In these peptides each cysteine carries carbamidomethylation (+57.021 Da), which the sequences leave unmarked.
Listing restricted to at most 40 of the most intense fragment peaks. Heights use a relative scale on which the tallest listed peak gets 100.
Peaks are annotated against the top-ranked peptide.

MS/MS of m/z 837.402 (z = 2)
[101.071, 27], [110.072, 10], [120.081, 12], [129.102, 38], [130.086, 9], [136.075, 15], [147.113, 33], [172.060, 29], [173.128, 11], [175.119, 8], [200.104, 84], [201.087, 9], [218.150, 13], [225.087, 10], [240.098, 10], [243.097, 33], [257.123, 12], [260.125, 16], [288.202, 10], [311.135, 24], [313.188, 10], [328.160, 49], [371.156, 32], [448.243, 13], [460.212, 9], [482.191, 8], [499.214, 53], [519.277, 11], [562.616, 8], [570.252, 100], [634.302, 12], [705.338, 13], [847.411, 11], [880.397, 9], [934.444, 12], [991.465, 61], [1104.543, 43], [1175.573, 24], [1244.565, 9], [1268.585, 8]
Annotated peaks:
- immonium Q, 101.071
- y1-H2O, 129.102
- y1-NH3, 130.086
- y1, 147.113
- b1, 172.060
- internal AQ, 200.104
- internal EA, 201.087
- y2, 218.150
- b2-H2O, 225.087
- b2, 243.097
- internal QQ, 257.123
- internal QAL, 313.188
- internal AQQ, 328.160
- b3, 371.156
- y4, 448.243
- b4-NH3, 482.191
- b4, 499.214
- y5, 519.277
- b5, 570.252
- y6, 634.302
- y7, 705.338
- y9, 847.411
- y10, 934.444
- y11, 991.465
- y12, 1104.543
Candidate: [+42.0106]-EAQQALGSAAADATEAK
ID confidence: 99%
PTMs: acetylation on the N-terminus
Explained intensity: 80%
Protein: Laminin subunit gamma-1 (LAMC1, P11047)
Measured neutral mass: 1672.789 Da
Order not shown by the fragments: T14-E15

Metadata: Origin (species): Homo sapiens. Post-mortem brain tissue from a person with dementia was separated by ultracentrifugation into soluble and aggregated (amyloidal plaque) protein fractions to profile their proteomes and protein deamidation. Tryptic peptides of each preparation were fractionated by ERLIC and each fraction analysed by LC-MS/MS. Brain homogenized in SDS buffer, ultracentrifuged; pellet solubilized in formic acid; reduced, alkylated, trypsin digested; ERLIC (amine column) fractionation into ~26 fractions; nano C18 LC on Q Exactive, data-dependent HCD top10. Enzyme used for proteolysis: trypsin. Precursor fragmentation: HCD.